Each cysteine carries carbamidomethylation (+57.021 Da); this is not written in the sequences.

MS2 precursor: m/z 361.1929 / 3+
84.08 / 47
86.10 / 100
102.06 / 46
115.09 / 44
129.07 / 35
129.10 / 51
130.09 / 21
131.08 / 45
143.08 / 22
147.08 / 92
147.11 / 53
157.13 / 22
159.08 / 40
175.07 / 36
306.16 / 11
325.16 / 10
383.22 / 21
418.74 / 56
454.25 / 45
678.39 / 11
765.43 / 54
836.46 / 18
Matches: {"SSAASFRVEK": 0.99}
Modified residues: none
Precursor mass error: +0.5 ppm
Measured neutral mass: 1080.557 Da
Residues the ladder does not order: F6-E9
Peak assignments:
- y1, 147.11
- y5, 678.39
- y6, 765.43
- y6^2, 383.22
- y7, 836.46
- y7^2, 418.74
- y8^2, 454.25
- b2, 175.07
- y1-H2O, 129.10
- y1-NH3, 130.09
- a2, 147.08
- internal AA-CO, 115.09
- internal SA-CO, 131.08
- internal AA, 143.08
- internal SA, 159.08
- immonium K-NH3, 84.08
- immonium E, 102.06

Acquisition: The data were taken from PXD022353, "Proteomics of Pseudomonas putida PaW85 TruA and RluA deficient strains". Sample from Pseudomonas putida KT2440. Conditions of this sample: strain: PaW85 (KT2440 isogenic); material: whole cells; genotype: wild type; medium: M9 glucose + casamino acids; time: mid-log phase. Digestion of the proteins employed trypsin. These spectra were measured on LTQ Orbitrap XL.